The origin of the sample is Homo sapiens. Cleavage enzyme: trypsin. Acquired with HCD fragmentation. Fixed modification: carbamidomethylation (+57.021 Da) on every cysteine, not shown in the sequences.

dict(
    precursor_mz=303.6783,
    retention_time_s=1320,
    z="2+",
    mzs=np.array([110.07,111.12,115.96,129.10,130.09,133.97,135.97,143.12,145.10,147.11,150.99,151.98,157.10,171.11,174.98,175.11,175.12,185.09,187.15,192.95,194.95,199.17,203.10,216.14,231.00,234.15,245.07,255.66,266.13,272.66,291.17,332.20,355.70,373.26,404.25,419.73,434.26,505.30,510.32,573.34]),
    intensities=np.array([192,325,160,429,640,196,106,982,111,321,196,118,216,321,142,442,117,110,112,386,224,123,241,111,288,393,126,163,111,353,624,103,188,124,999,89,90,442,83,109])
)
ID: TTLGSK
Assignment confidence: fair
Other candidates: TTIGSK - speculative
These differ only by I and L, which have the same mass.
Measured neutral mass: 605.342 Da
Ion assignments for the first candidate: y1-H2O = 129.10; y1-NH3 = 130.09; int LG-CO = 143.12; y1 = 147.11; int LG = 171.11; a2 = 175.11; b2-H2O = 185.09; b2 = 203.10; y2-H2O = 216.14; y2 = 234.15; y3 = 291.17; y4 = 404.25; y5 = 505.30